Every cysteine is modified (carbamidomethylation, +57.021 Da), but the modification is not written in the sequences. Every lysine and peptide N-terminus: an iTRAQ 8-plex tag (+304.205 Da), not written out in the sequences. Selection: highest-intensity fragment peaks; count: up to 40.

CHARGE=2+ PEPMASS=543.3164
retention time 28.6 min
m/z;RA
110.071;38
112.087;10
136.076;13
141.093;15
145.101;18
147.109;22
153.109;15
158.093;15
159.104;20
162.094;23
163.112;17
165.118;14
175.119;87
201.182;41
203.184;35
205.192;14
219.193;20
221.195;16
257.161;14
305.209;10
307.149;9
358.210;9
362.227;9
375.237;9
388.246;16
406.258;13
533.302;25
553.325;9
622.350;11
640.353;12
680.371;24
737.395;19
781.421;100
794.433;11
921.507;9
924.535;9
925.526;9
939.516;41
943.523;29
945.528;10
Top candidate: TFSATVR
Certainty: 98%
Modified residues: only the fixed ones | Calculated mass: 1084.6184 Da | Mass error: -0.1 ppm | Explained intensity: 31% | Bond coverage: 5 of 6 | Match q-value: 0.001 | Measured neutral mass: 1084.618 Da | Residues whose order the peaks leave open: T5-V6
Fragment ions: 112.087 [R-NH3 immonium]; 158.093 [y1-NH3+]; 175.119 [y1+]; 257.161 [y2-NH3+]; 305.209 [tag ion]; 358.210 [y3-NH3+]; 375.237 [y3+]; 406.258 [b1+]; 533.302 [y5+]; 553.325 [b2+]; 622.350 [b3-H2O+]; 640.353 [b3+]; 680.371 [y6+]; 794.433 [b5-H2O+]

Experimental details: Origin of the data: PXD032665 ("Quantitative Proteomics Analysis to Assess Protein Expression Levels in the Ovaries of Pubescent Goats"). This one is from Capra hircus. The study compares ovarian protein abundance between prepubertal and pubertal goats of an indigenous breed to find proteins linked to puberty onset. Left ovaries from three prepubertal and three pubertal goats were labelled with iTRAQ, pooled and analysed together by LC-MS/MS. Conditions of this sample: strain: Anhui white goat; material: ovary; itraq mix: prepubertal and pubertal ovaries. Digestion of the proteins employed trypsin. MS instrument: Q Exactive HF.